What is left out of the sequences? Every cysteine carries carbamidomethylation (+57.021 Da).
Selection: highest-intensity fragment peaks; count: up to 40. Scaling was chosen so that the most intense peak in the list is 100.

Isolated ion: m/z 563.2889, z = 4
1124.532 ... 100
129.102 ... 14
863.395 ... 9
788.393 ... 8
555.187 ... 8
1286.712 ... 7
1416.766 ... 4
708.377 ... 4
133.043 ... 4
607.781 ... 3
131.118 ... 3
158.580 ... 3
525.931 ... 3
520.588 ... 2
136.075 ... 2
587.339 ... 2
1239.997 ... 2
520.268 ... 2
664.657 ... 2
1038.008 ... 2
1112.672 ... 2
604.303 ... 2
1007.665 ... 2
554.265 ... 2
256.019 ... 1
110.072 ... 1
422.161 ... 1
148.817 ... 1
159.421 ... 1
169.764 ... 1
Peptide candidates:
1) LQQYAACENTNAGKGAALNKK 60%
Observed mass: 2249.126 Da
Marked peaks: [(1286.712, "y13"), (708.377, "y14²⁺"), (788.393, "y15²⁺"), (525.931, "y15³⁺"), (604.303, "b5"), (129.102, "y1-H2O"), (133.043, "imm C(cam)"), (136.075, "imm Y")]

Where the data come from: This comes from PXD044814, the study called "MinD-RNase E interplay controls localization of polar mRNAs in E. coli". Source organism: Escherichia coli. Experimental condition: strain: chi1488 (minicell-producing); material: minicells (cell poles); extract: anti-GFP pull-down of MS2-GFP-bound RNA, on-bead tryptic digest. Protein cleavage by trypsin. Instrument | Q Exactive Plus. Charge deconvolution was applied to those fragments whose charge was readable.